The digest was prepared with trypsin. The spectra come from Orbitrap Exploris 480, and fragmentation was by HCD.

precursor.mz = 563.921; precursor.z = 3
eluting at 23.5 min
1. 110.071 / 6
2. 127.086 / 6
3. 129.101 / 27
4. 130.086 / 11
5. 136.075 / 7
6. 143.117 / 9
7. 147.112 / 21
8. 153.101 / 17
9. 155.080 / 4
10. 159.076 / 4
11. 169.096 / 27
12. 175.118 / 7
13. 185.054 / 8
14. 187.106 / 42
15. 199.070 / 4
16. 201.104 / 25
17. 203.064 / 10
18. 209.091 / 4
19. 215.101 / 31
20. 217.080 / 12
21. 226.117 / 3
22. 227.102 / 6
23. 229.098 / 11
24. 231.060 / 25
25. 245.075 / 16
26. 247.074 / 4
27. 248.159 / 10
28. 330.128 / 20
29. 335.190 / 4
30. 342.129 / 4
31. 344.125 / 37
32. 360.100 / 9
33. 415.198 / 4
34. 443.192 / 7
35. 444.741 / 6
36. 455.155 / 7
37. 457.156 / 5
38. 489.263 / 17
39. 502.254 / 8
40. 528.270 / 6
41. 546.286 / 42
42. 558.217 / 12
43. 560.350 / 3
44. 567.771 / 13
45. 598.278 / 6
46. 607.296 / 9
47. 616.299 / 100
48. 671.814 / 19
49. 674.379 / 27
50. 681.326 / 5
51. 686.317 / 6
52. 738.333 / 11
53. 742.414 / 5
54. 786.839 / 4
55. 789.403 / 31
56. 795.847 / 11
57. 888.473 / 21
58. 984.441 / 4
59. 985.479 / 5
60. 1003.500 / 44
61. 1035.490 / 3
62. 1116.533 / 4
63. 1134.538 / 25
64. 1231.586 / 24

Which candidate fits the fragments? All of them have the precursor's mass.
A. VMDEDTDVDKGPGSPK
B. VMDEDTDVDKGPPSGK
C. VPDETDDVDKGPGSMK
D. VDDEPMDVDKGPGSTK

Answer: D, VDDEPMDVDKGPGSTK. The matched b and y ions number 2 for A, 2 for B, 2 for C and 19 for D.

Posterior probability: 99%
Peak identities:
internal-GP-CO	127.09
y1-H2O	129.10
y1-NH3	130.09
y1	147.11
internal-GP	155.08
a2	187.11
internal-PM-CO	201.10
internal-DD-CO	203.06
internal-EP-H2O	209.09
b2	215.10
internal-DE-CO	217.08
internal-EP	227.10
internal-PM	229.10
internal-DD	231.06
internal-DE	245.08
internal-MD	247.07
y2	248.16
b3	330.13
y3	335.19
internal-DEP	342.13
internal-PMD	344.13
internal-DDE	360.10
internal-PMDV	443.19
y9++	444.74
internal-DDEP	457.16
y5	489.26
y10++	502.25
y6-H2O	528.27
y6	546.29
internal-PMDVD	558.22
y11++	567.77
y12-H2O++	607.30
y12++	616.30
y13-H2O++	671.81
y7	674.38
internal-PMDVDK	686.32
y14++	738.33
y15-H2O++	786.84
y8	789.40
y15++	795.85
y9	888.47
y10-H2O	985.48
y10	1003.50
y11-H2O	1116.53
y11	1134.54
y12	1231.59